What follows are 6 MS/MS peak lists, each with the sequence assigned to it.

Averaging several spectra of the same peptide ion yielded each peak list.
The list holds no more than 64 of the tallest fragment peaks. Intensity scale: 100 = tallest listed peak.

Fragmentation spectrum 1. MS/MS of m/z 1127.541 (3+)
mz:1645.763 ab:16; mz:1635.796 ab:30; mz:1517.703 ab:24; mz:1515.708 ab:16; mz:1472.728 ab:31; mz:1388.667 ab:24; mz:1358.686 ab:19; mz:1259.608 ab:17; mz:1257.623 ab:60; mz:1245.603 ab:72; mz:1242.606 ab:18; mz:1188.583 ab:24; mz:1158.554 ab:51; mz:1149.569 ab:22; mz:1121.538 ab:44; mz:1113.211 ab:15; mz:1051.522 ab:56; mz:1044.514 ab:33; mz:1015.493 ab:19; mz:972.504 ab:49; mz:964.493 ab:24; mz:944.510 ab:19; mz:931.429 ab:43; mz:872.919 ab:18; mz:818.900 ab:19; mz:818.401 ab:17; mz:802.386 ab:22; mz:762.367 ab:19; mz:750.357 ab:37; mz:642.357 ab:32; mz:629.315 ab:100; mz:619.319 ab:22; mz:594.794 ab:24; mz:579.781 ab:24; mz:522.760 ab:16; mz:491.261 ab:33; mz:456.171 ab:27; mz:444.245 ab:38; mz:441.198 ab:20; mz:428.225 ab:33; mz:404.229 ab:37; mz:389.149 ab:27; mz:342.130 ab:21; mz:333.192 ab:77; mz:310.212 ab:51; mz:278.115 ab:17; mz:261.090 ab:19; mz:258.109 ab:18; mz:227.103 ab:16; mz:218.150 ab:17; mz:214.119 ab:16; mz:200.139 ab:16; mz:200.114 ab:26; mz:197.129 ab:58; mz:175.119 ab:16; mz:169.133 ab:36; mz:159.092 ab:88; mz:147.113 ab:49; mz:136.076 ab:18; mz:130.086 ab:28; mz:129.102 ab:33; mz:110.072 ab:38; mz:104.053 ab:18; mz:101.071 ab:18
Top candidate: RLD(co2)TLC(cam)ELNVMEQVYNLGHSTIMQSAWK
Match confidence: 98%
Modifications: carboxylation on D3 and carbamidomethylation on C6
Marked peaks:
mz:1645.763 ab:16 = unassigned; mz:1635.796 ab:30 = y(14); mz:1517.703 ab:24 = unassigned; mz:1515.708 ab:16 = b(26)-H2O++; mz:1472.728 ab:31 = y(13); mz:1388.667 ab:24 = unassigned; mz:1358.686 ab:19 = y(12); mz:1259.608 ab:17 = unassigned; mz:1257.623 ab:60 = unassigned; mz:1245.603 ab:72 = y(11); mz:1242.606 ab:18 = unassigned; mz:1188.583 ab:24 = y(10); mz:1158.554 ab:51 = unassigned; mz:1149.569 ab:22 = unassigned; mz:1121.538 ab:44 = parent-H2O+++; mz:1113.211 ab:15 = unassigned; mz:1051.522 ab:56 = y(9); mz:1044.514 ab:33 = unassigned; mz:1015.493 ab:19 = unassigned; mz:972.504 ab:49 = unassigned; mz:964.493 ab:24 = y(8); mz:944.510 ab:19 = unassigned; mz:931.429 ab:43 = unassigned; mz:872.919 ab:18 = unassigned; mz:818.900 ab:19 = y(14)++ 13C; mz:818.401 ab:17 = y(14)++; mz:802.386 ab:22 = unassigned; mz:762.367 ab:19 = unassigned; mz:750.357 ab:37 = y(6); mz:642.357 ab:32 = unassigned; mz:629.315 ab:100 = unassigned; mz:619.319 ab:22 = y(5); mz:594.794 ab:24 = y(10)++; mz:579.781 ab:24 = unassigned; mz:522.760 ab:16 = unassigned; mz:491.261 ab:33 = y(4); mz:456.171 ab:27 = unassigned; mz:444.245 ab:38 = unassigned; mz:441.198 ab:20 = unassigned; mz:428.225 ab:33 = unassigned; mz:404.229 ab:37 = y(3); mz:389.149 ab:27 = int. MEQ; mz:342.130 ab:21 = unassigned; mz:333.192 ab:77 = y(2); mz:310.212 ab:51 = unassigned; mz:278.115 ab:17 = int. YN; mz:261.090 ab:19 = int. ME; mz:258.109 ab:18 = int. EQ; mz:227.103 ab:16 = unassigned; mz:218.150 ab:17 = unassigned; mz:214.119 ab:16 = int. NV; mz:200.139 ab:16 = unassigned; mz:200.114 ab:26 = unassigned; mz:197.129 ab:58 = unassigned; mz:175.119 ab:16 = unassigned; mz:169.133 ab:36 = unassigned; mz:159.092 ab:88 = imm. W; mz:147.113 ab:49 = y(1); mz:136.076 ab:18 = imm. Y; mz:130.086 ab:28 = y(1)-NH3; mz:129.102 ab:33 = y(1)-H2O; mz:110.072 ab:38 = imm. H; mz:104.053 ab:18 = imm. M; mz:101.071 ab:18 = imm. Q

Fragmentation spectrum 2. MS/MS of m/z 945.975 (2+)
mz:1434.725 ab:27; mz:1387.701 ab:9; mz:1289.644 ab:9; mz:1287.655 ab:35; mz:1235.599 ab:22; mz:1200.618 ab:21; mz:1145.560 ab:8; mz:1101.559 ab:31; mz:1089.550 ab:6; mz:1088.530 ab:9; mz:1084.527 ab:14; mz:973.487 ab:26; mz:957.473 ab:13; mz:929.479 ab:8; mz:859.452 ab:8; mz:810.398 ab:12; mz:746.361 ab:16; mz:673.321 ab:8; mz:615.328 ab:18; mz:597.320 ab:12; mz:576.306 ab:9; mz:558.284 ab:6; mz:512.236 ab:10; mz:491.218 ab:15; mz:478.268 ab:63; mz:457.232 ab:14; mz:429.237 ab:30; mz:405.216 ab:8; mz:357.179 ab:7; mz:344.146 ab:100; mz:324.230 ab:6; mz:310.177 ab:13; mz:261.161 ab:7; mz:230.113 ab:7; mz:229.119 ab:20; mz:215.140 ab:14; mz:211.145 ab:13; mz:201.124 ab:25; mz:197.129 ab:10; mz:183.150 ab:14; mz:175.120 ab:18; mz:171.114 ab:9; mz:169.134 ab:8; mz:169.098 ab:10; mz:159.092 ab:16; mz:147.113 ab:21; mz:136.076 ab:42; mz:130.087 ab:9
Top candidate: LDDIFSVQNLMHPAYK
Match confidence: 99%
Modifications: none
Marked peaks:
mz:1434.725 ab:27 = y(12); mz:1387.701 ab:9 = unassigned; mz:1289.644 ab:9 = unassigned; mz:1287.655 ab:35 = y(11); mz:1235.599 ab:22 = unassigned; mz:1200.618 ab:21 = y(10); mz:1145.560 ab:8 = unassigned; mz:1101.559 ab:31 = y(9); mz:1089.550 ab:6 = unassigned; mz:1088.530 ab:9 = unassigned; mz:1084.527 ab:14 = y(9)-NH3; mz:973.487 ab:26 = y(8); mz:957.473 ab:13 = unassigned; mz:929.479 ab:8 = unassigned; mz:859.452 ab:8 = y(7); mz:810.398 ab:12 = unassigned; mz:746.361 ab:16 = y(6); mz:673.321 ab:8 = b(6)-H2O; mz:615.328 ab:18 = y(5); mz:597.320 ab:12 = unassigned; mz:576.306 ab:9 = unassigned; mz:558.284 ab:6 = unassigned; mz:512.236 ab:10 = unassigned; mz:491.218 ab:15 = int. DDIF; mz:478.268 ab:63 = y(4); mz:457.232 ab:14 = b(4); mz:429.237 ab:30 = a(4); mz:405.216 ab:8 = unassigned; mz:357.179 ab:7 = unassigned; mz:344.146 ab:100 = b(3); mz:324.230 ab:6 = unassigned; mz:310.177 ab:13 = y(2); mz:261.161 ab:7 = int. IF; mz:230.113 ab:7 = unassigned; mz:229.119 ab:20 = b(2); mz:215.140 ab:14 = unassigned; mz:211.145 ab:13 = unassigned; mz:201.124 ab:25 = a(2); mz:197.129 ab:10 = unassigned; mz:183.150 ab:14 = unassigned; mz:175.120 ab:18 = unassigned; mz:171.114 ab:9 = unassigned; mz:169.134 ab:8 = unassigned; mz:169.098 ab:10 = int. PA; mz:159.092 ab:16 = unassigned; mz:147.113 ab:21 = y(1); mz:136.076 ab:42 = imm. Y; mz:130.087 ab:9 = y(1)-NH3

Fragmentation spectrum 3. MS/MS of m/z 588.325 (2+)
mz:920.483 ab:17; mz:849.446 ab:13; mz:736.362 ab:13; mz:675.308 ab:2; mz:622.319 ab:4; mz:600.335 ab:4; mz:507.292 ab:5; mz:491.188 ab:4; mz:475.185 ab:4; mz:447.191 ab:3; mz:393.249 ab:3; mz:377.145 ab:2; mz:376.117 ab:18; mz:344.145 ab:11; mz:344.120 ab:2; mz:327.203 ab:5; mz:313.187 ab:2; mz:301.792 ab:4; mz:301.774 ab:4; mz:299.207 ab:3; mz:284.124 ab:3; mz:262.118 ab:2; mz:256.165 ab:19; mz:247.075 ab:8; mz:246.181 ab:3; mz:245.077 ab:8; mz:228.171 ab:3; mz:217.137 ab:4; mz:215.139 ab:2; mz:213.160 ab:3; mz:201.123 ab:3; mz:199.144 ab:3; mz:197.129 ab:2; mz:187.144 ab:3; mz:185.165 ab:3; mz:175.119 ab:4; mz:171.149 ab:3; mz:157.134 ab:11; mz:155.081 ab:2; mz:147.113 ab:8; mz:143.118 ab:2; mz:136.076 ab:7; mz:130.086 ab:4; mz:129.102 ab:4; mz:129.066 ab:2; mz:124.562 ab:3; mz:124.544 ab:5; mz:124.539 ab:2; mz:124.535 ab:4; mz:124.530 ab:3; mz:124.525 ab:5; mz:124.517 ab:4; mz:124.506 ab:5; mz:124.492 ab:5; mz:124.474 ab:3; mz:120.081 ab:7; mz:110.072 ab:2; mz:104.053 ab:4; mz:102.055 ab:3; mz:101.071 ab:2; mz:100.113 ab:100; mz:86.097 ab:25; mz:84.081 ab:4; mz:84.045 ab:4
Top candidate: AGI(me)ALNDNFVK
Match confidence: 99%
Modifications: methylation on I3
Marked peaks:
mz:920.483 ab:17 = y(8); mz:849.446 ab:13 = y(7); mz:736.362 ab:13 = y(6); mz:675.308 ab:2 = unassigned; mz:622.319 ab:4 = y(5); mz:600.335 ab:4 = unassigned; mz:507.292 ab:5 = y(4); mz:491.188 ab:4 = int. NDNF; mz:475.185 ab:4 = unassigned; mz:447.191 ab:3 = unassigned; mz:393.249 ab:3 = y(3); mz:377.145 ab:2 = int. DNF; mz:376.117 ab:18 = unassigned; mz:344.145 ab:11 = unassigned; mz:344.120 ab:2 = int. NDN; mz:327.203 ab:5 = b(4); mz:313.187 ab:2 = unassigned; mz:301.792 ab:4 = unassigned; mz:301.774 ab:4 = unassigned; mz:299.207 ab:3 = a(4); mz:284.124 ab:3 = unassigned; mz:262.118 ab:2 = unassigned; mz:256.165 ab:19 = b(3); mz:247.075 ab:8 = unassigned; mz:246.181 ab:3 = y(2); mz:245.077 ab:8 = unassigned; mz:228.171 ab:3 = a(3); mz:217.137 ab:4 = unassigned; mz:215.139 ab:2 = unassigned; mz:213.160 ab:3 = unassigned; mz:201.123 ab:3 = unassigned; mz:199.144 ab:3 = unassigned; mz:197.129 ab:2 = unassigned; mz:187.144 ab:3 = unassigned; mz:185.165 ab:3 = unassigned; mz:175.119 ab:4 = unassigned; mz:171.149 ab:3 = unassigned; mz:157.134 ab:11 = unassigned; mz:155.081 ab:2 = unassigned; mz:147.113 ab:8 = y(1); mz:143.118 ab:2 = unassigned; mz:136.076 ab:7 = unassigned; mz:130.086 ab:4 = y(1)-NH3; mz:129.102 ab:4 = y(1)-H2O; mz:129.066 ab:2 = b(2); mz:124.562 ab:3 = unassigned; mz:124.544 ab:5 = unassigned; mz:124.539 ab:2 = unassigned; mz:124.535 ab:4 = unassigned; mz:124.530 ab:3 = unassigned; mz:124.525 ab:5 = unassigned; mz:124.517 ab:4 = unassigned; mz:124.506 ab:5 = unassigned; mz:124.492 ab:5 = unassigned; mz:124.474 ab:3 = unassigned; mz:120.081 ab:7 = imm. F; mz:110.072 ab:2 = unassigned; mz:104.053 ab:4 = unassigned; mz:102.055 ab:3 = unassigned; mz:101.071 ab:2 = a(2); mz:100.113 ab:100 = unassigned; mz:86.097 ab:25 = imm. L/I; mz:84.081 ab:4 = imm. K-NH3; mz:84.045 ab:4 = unassigned

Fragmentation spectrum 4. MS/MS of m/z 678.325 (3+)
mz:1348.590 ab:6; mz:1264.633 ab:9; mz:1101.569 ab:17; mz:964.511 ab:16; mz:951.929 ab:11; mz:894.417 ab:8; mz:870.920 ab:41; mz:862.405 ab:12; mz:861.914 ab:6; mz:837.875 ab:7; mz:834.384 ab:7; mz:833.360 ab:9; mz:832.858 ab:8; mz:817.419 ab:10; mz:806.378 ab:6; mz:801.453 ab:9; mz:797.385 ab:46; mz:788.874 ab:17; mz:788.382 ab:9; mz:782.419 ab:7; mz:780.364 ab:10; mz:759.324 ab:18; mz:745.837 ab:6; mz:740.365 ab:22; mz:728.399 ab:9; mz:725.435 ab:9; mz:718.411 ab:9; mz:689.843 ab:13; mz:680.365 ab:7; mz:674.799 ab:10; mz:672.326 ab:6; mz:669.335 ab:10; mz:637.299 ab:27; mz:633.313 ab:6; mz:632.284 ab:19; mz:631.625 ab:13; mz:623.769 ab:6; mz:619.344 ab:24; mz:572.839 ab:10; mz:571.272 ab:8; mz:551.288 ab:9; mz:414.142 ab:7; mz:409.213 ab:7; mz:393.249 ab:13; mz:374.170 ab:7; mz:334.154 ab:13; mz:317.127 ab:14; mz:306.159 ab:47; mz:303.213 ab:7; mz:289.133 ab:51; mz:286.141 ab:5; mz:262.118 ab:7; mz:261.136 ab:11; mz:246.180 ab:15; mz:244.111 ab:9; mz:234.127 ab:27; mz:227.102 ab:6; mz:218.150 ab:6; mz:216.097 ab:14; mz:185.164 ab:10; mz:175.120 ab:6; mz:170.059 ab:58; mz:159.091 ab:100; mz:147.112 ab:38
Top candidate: TTGEHEVSFQ(deam)VHSEVFAK
Match confidence: 90%
Modifications: deamidation on Q10
Marked peaks:
mz:1348.590 ab:6 = unassigned; mz:1264.633 ab:9 = unassigned; mz:1101.569 ab:17 = unassigned; mz:964.511 ab:16 = unassigned; mz:951.929 ab:11 = unassigned; mz:894.417 ab:8 = unassigned; mz:870.920 ab:41 = unassigned; mz:862.405 ab:12 = unassigned; mz:861.914 ab:6 = unassigned; mz:837.875 ab:7 = unassigned; mz:834.384 ab:7 = unassigned; mz:833.360 ab:9 = unassigned; mz:832.858 ab:8 = unassigned; mz:817.419 ab:10 = y(7); mz:806.378 ab:6 = unassigned; mz:801.453 ab:9 = unassigned; mz:797.385 ab:46 = unassigned; mz:788.874 ab:17 = unassigned; mz:788.382 ab:9 = unassigned; mz:782.419 ab:7 = unassigned; mz:780.364 ab:10 = unassigned; mz:759.324 ab:18 = unassigned; mz:745.837 ab:6 = unassigned; mz:740.365 ab:22 = unassigned; mz:728.399 ab:9 = unassigned; mz:725.435 ab:9 = unassigned; mz:718.411 ab:9 = unassigned; mz:689.843 ab:13 = unassigned; mz:680.365 ab:7 = y(6); mz:674.799 ab:10 = unassigned; mz:672.326 ab:6 = parent-H2O+++; mz:669.335 ab:10 = unassigned; mz:637.299 ab:27 = unassigned; mz:633.313 ab:6 = unassigned; mz:632.284 ab:19 = unassigned; mz:631.625 ab:13 = unassigned; mz:623.769 ab:6 = unassigned; mz:619.344 ab:24 = unassigned; mz:572.839 ab:10 = unassigned; mz:571.272 ab:8 = unassigned; mz:551.288 ab:9 = unassigned; mz:414.142 ab:7 = unassigned; mz:409.213 ab:7 = y(7)++; mz:393.249 ab:13 = unassigned; mz:374.170 ab:7 = unassigned; mz:334.154 ab:13 = unassigned; mz:317.127 ab:14 = unassigned; mz:306.159 ab:47 = unassigned; mz:303.213 ab:7 = unassigned; mz:289.133 ab:51 = unassigned; mz:286.141 ab:5 = unassigned; mz:262.118 ab:7 = unassigned; mz:261.136 ab:11 = unassigned; mz:246.180 ab:15 = unassigned; mz:244.111 ab:9 = unassigned; mz:234.127 ab:27 = unassigned; mz:227.102 ab:6 = unassigned; mz:218.150 ab:6 = y(2); mz:216.097 ab:14 = unassigned; mz:185.164 ab:10 = unassigned; mz:175.120 ab:6 = unassigned; mz:170.059 ab:58 = unassigned; mz:159.091 ab:100 = unassigned; mz:147.112 ab:38 = y(1)

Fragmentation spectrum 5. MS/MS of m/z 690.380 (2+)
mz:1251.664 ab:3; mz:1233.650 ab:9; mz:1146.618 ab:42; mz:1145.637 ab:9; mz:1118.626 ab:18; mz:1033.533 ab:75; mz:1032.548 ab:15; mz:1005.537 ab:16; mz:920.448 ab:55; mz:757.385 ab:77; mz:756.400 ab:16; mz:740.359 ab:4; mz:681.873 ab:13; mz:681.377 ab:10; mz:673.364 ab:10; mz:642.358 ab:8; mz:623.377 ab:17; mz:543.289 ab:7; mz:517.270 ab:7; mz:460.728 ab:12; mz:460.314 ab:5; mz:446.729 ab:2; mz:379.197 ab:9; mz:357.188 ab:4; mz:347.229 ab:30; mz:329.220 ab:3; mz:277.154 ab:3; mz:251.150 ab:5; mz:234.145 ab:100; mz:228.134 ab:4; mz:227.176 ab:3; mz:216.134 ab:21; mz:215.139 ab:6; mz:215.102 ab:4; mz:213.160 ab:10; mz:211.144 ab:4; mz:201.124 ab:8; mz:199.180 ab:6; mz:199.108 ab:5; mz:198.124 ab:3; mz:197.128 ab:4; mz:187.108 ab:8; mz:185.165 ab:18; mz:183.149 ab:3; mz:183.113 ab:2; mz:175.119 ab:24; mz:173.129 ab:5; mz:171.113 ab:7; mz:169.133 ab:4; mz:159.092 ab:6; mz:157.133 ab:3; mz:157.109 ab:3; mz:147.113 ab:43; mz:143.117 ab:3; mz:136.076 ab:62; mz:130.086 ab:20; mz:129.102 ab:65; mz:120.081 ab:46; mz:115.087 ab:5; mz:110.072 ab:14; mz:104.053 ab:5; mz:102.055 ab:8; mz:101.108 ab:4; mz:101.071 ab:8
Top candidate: RAQ(deam)SVVDYLISK
Match confidence: 99%
Modifications: deamidation on Q3
Marked peaks:
mz:1251.664 ab:3 = unassigned; mz:1233.650 ab:9 = b(11); mz:1146.618 ab:42 = b(10); mz:1145.637 ab:9 = unassigned; mz:1118.626 ab:18 = a(10); mz:1033.533 ab:75 = b(9); mz:1032.548 ab:15 = unassigned; mz:1005.537 ab:16 = a(9); mz:920.448 ab:55 = b(8); mz:757.385 ab:77 = b(7); mz:756.400 ab:16 = unassigned; mz:740.359 ab:4 = b(7)-NH3; mz:681.873 ab:13 = parent-NH3++; mz:681.377 ab:10 = parent-H2O++; mz:673.364 ab:10 = unassigned; mz:642.358 ab:8 = b(6); mz:623.377 ab:17 = y(5); mz:543.289 ab:7 = b(5); mz:517.270 ab:7 = b(9)++; mz:460.728 ab:12 = b(8)++; mz:460.314 ab:5 = y(4); mz:446.729 ab:2 = unassigned; mz:379.197 ab:9 = b(7)++; mz:357.188 ab:4 = b(3); mz:347.229 ab:30 = y(3); mz:329.220 ab:3 = y(3)-H2O; mz:277.154 ab:3 = int. YL; mz:251.150 ab:5 = unassigned; mz:234.145 ab:100 = y(2); mz:228.134 ab:4 = unassigned; mz:227.176 ab:3 = int. LI; mz:216.134 ab:21 = y(2)-H2O; mz:215.139 ab:6 = unassigned; mz:215.102 ab:4 = int. VD; mz:213.160 ab:10 = unassigned; mz:211.144 ab:4 = unassigned; mz:201.124 ab:8 = int. IS; mz:199.180 ab:6 = int. LI-CO; mz:199.108 ab:5 = unassigned; mz:198.124 ab:3 = unassigned; mz:197.128 ab:4 = unassigned; mz:187.108 ab:8 = int. SV; mz:185.165 ab:18 = unassigned; mz:183.149 ab:3 = unassigned; mz:183.113 ab:2 = int. IS-H2O; mz:175.119 ab:24 = unassigned; mz:173.129 ab:5 = int. IS-CO; mz:171.113 ab:7 = unassigned; mz:169.133 ab:4 = unassigned; mz:159.092 ab:6 = unassigned; mz:157.133 ab:3 = unassigned; mz:157.109 ab:3 = unassigned; mz:147.113 ab:43 = y(1); mz:143.117 ab:3 = unassigned; mz:136.076 ab:62 = imm. Y; mz:130.086 ab:20 = y(1)-NH3; mz:129.102 ab:65 = y(1)-H2O; mz:120.081 ab:46 = unassigned; mz:115.087 ab:5 = unassigned; mz:110.072 ab:14 = unassigned; mz:104.053 ab:5 = unassigned; mz:102.055 ab:8 = unassigned; mz:101.108 ab:4 = imm. K; mz:101.071 ab:8 = unassigned

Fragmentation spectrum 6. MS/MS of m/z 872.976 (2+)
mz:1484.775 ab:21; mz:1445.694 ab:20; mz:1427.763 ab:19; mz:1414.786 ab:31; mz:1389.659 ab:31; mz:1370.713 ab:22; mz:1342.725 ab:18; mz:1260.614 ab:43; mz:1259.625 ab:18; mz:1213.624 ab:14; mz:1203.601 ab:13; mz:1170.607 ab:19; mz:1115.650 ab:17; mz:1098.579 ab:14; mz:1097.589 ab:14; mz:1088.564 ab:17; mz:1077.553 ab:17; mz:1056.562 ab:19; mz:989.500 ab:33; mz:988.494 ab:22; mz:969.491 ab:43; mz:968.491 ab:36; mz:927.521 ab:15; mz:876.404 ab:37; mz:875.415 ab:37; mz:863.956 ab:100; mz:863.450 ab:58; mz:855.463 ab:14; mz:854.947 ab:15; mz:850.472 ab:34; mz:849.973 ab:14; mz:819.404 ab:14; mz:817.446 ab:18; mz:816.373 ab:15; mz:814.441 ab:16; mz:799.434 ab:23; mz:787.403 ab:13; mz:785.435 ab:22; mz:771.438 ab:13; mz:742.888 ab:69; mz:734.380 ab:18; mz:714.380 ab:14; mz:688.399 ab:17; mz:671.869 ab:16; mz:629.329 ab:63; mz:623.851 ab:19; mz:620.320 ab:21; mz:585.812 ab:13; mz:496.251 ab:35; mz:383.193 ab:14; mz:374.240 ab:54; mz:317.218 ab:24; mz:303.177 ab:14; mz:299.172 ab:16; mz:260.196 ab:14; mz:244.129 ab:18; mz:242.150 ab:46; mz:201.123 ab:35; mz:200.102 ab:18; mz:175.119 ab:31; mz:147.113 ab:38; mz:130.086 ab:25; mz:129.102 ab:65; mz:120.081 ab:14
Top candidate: TRELEK(cm)LENSLGGIK
Match confidence: 99%
Modifications: carboxymethylation on K6
Marked peaks:
mz:1484.775 ab:21 = unassigned; mz:1445.694 ab:20 = unassigned; mz:1427.763 ab:19 = unassigned; mz:1414.786 ab:31 = unassigned; mz:1389.659 ab:31 = unassigned; mz:1370.713 ab:22 = unassigned; mz:1342.725 ab:18 = unassigned; mz:1260.614 ab:43 = unassigned; mz:1259.625 ab:18 = unassigned; mz:1213.624 ab:14 = unassigned; mz:1203.601 ab:13 = unassigned; mz:1170.607 ab:19 = unassigned; mz:1115.650 ab:17 = unassigned; mz:1098.579 ab:14 = unassigned; mz:1097.589 ab:14 = unassigned; mz:1088.564 ab:17 = unassigned; mz:1077.553 ab:17 = unassigned; mz:1056.562 ab:19 = unassigned; mz:989.500 ab:33 = unassigned; mz:988.494 ab:22 = unassigned; mz:969.491 ab:43 = unassigned; mz:968.491 ab:36 = unassigned; mz:927.521 ab:15 = unassigned; mz:876.404 ab:37 = unassigned; mz:875.415 ab:37 = unassigned; mz:863.956 ab:100 = unassigned; mz:863.450 ab:58 = unassigned; mz:855.463 ab:14 = unassigned; mz:854.947 ab:15 = unassigned; mz:850.472 ab:34 = unassigned; mz:849.973 ab:14 = unassigned; mz:819.404 ab:14 = unassigned; mz:817.446 ab:18 = y(8); mz:816.373 ab:15 = unassigned; mz:814.441 ab:16 = unassigned; mz:799.434 ab:23 = y(8)-H2O; mz:787.403 ab:13 = unassigned; mz:785.435 ab:22 = unassigned; mz:771.438 ab:13 = unassigned; mz:742.888 ab:69 = unassigned; mz:734.380 ab:18 = b(13)-H2O++; mz:714.380 ab:14 = unassigned; mz:688.399 ab:17 = y(7); mz:671.869 ab:16 = unassigned; mz:629.329 ab:63 = b(5); mz:623.851 ab:19 = unassigned; mz:620.320 ab:21 = unassigned; mz:585.812 ab:13 = unassigned; mz:496.251 ab:35 = unassigned; mz:383.193 ab:14 = unassigned; mz:374.240 ab:54 = y(4); mz:317.218 ab:24 = y(3); mz:303.177 ab:14 = unassigned; mz:299.172 ab:16 = unassigned; mz:260.196 ab:14 = y(2); mz:244.129 ab:18 = unassigned; mz:242.150 ab:46 = unassigned; mz:201.123 ab:35 = unassigned; mz:200.102 ab:18 = unassigned; mz:175.119 ab:31 = unassigned; mz:147.113 ab:38 = y(1); mz:130.086 ab:25 = y(1)-NH3; mz:129.102 ab:65 = y(1)-H2O; mz:120.081 ab:14 = unassigned

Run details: The sample was taken from Escherichia coli. For these spectra the fragmentation method was HCD.